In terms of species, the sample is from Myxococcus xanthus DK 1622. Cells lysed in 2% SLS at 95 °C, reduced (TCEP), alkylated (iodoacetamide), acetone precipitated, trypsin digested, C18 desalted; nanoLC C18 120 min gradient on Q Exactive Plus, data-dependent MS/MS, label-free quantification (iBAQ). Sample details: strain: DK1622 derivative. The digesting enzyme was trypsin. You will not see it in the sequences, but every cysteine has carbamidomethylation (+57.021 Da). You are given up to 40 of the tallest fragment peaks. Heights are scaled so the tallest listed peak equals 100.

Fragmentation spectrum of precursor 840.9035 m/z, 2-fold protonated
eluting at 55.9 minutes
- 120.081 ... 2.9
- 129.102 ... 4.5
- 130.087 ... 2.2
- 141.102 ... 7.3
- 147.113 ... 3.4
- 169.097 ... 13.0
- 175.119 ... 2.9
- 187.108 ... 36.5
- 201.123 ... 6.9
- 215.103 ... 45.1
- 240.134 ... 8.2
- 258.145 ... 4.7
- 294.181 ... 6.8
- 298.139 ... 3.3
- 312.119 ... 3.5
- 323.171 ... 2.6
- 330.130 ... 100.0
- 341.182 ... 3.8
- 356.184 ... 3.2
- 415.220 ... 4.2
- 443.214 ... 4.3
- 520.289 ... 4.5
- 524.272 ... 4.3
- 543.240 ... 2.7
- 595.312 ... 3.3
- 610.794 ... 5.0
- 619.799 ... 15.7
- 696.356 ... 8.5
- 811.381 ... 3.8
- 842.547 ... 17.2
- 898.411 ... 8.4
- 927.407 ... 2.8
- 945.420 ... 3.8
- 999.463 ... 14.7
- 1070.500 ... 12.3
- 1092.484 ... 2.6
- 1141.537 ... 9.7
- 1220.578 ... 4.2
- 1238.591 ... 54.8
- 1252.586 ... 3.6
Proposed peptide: DVDLPAATSDTATEFK [high]
Formula: C72H113N17O29
Calculated monoisotopic mass: 1679.7890 Da
Precursor mass error: +2.0 ppm
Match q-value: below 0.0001
Source protein: RNA polymerase sigma-54 factor (rpoN, Q1DDF1)
Protein positions: 80-95
Precursor neutral mass: 1679.792 Da
Fragment assignments: 120.081 imm. F | 129.102 y(1)-H2O | 130.087 y(1)-NH3 | 141.102 int PA-CO | 147.113 y(1) | 169.097 int PA | 187.108 a(2) | 215.103 b(2) | 240.134 int PAA | 294.181 y(2) | 312.119 b(3)-H2O | 330.130 b(3) | 341.182 int PAAT | 415.220 a(4) | 443.214 b(4) | 524.272 y(4) | 543.240 int PAATSD | 595.312 y(5) | 610.794 y(12)-H2O^2 | 619.799 y(12)^2 | 696.356 y(6) | 811.381 y(7) | 898.411 y(8) | 999.463 y(9) | 1070.500 y(10) | 1141.537 y(11) | 1220.578 y(12)-H2O | 1238.591 y(12)